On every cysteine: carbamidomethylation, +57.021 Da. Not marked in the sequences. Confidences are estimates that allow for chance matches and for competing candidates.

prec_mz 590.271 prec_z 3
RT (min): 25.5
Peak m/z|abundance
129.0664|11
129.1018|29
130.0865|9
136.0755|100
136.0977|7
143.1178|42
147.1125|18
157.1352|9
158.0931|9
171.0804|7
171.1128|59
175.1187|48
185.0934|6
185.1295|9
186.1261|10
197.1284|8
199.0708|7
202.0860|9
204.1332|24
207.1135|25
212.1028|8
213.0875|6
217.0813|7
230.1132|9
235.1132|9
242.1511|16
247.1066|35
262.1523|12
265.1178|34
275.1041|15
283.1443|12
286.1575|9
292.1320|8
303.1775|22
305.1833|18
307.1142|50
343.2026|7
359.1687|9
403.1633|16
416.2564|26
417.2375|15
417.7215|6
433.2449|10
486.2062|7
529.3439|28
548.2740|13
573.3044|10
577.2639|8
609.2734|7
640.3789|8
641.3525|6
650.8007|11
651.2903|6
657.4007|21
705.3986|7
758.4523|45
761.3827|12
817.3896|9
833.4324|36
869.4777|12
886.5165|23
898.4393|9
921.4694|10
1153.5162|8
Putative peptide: VAAYFGM(+15.99)DHNVDQTGK 0.99
Modifications: oxidation on M7
Formula: C76H113N21O26S
Explained intensity: 36%
Bond coverage: 10 of 15
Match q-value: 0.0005
Species: Mus musculus
Precursor neutral mass: 1767.791 Da
Assignments:
147.1125: y1
204.1332: y2
305.1833: y3
433.2449: y4
548.2740: y5
761.3827: y7
898.4393: y8
609.2734: y11^2
171.1128: b2
242.1511: b3
129.1018: y1-H2O
130.0865: y1-NH3
186.1261: y2-H2O
1153.5162: y11-CH4SO
577.2639: y11-CH4SO^2
143.1178: a2
136.0755: imm. Y

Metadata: Taxon: Mus musculus. The study asks how phosphorylation of 14-3-3θ at S232 changes its protein interactome in mouse brain. It uses affinity purification-mass spectrometry of 14-3-3θ from cortex of Emx1-Cre conditional knock-in mice carrying the non-phosphorylatable S232A or the phosphomimetic S232D mutation, compared with Cre controls. Samples were run in two batches: males in the first and females in the second. Conditions of this sample: material: cerebral cortex; genotype: 14-3-3θ S232A knock-in; sex: male; time: 3 months of age; extract: anti-14-3-3θ immunoprecipitation. The proteins were cleaved with trypsin. MS instrument: LTQ Orbitrap Velos | fragmentation: HCD.